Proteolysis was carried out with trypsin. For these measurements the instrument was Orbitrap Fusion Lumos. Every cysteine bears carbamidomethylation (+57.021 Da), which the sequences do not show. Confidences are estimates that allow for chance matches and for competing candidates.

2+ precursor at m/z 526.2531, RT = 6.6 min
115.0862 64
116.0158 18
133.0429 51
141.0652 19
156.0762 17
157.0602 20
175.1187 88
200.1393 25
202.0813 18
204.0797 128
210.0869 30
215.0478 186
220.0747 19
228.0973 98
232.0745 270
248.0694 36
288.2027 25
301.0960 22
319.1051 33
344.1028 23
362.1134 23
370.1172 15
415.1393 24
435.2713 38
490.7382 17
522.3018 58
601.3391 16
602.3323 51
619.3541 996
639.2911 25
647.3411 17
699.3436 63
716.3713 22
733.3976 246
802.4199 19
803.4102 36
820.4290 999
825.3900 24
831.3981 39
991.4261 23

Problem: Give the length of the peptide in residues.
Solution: 9 amino acid residues.

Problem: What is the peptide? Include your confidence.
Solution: ACSNPSFLR
Certainty: 0.99
Alternative assignments: none

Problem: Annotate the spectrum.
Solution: 133.0429 immonium C(cam); 175.1187 y1; 202.0813 internal-SN; 204.0797 a2; 220.0747 internal-CS-CO; 232.0745 b2; 248.0694 internal-CS; 288.2027 y2; 301.0960 b3-H2O; 319.1051 b3; 344.1028 internal-CSN-H2O; 362.1134 internal-CSN; 415.1393 b4-H2O; 435.2713 y3; 490.7382 y8(2+); 522.3018 y4; 601.3391 y5-H2O; 602.3323 y5-NH3; 619.3541 y5; 716.3713 y6-NH3; 733.3976 y6; 802.4199 y7-H2O; 803.4102 y7-NH3; 820.4290 y7

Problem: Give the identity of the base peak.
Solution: The signal at m/z 820.4290 is annotated y7: the last 7 residues (SNPSFLR), charge 1+.

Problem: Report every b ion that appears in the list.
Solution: b2 and b3.

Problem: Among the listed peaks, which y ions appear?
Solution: y1, y2, y3, y4, y5, y6, y7 and y8.